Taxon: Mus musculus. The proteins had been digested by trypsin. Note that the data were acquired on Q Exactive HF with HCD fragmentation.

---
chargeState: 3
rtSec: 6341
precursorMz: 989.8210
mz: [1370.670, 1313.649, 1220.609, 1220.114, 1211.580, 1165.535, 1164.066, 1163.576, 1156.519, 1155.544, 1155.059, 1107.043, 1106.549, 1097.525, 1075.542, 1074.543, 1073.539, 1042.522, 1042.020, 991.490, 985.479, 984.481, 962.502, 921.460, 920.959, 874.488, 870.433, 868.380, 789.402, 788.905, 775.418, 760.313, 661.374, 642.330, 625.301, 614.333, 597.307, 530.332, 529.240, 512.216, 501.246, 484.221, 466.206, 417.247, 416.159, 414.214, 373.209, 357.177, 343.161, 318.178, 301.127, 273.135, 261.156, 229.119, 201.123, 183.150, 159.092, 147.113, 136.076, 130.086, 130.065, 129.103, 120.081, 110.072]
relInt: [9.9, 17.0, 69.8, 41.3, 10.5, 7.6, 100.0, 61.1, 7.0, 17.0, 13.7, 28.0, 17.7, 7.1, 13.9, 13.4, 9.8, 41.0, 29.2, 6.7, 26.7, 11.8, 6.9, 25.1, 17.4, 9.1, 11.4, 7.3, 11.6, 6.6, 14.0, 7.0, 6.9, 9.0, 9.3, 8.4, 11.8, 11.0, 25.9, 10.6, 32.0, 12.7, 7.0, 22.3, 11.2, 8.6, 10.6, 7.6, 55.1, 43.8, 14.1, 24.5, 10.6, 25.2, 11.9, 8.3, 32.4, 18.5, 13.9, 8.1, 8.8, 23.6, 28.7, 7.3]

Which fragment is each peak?
y1 (147.113) | y2 (261.156) | y3 (318.178) | y4 (417.247) | y5 (530.332) | y6 (661.374) | y7 (775.418) | y8 (874.488) | y14²⁺ (788.905) | y15²⁺ (870.433) | y16²⁺ (920.959) | y17²⁺ (985.479) | y18²⁺ (1042.020) | y19²⁺ (1106.549) | y20²⁺ (1163.576) | y21²⁺ (1220.114) | b2 (229.119) | b3 (343.161) | b4 (529.240) | b5 (642.330) | y1-H2O (129.103) | y1-NH3 (130.086) | y19-H2O²⁺ (1097.525) | y20-NH3²⁺ (1155.059) | b4-NH3 (512.216) | b5-NH3 (625.301) | b7-NH3 (868.380) | b10-NH3 (1211.580) | a2 (201.123) | a4 (501.246) | a5 (614.333) | internal LNE (357.177) | internal NWL (414.214) | internal DNW (416.159) | imm(Y) (136.076) | imm(W) (159.092) | y14²⁺ iso1 (789.402) | y16²⁺ iso1 (921.460) | y18²⁺ iso1 (1042.522) | y19²⁺ iso1 (1107.043) | y21²⁺ iso1 (1220.609)

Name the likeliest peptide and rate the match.
LDNWLNELETYCTRNDIVNMLVGNK (99%)

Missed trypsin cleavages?
Total missed: 1 (after R14).

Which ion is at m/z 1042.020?
The ion y18²⁺ gives the peak at m/z 1042.020; it corresponds to the last 18 residues (LETYCTRNDIVNMLVGNK), charge 2+.

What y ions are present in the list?
y1, y2, y3, y4, y5, y6, y7, y8, y14, y15, y16, y17, y18, y19, y20 and y21.

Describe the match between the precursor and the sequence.
The m/z should be 989.8162 in theory, so the error is +4.9 ppm.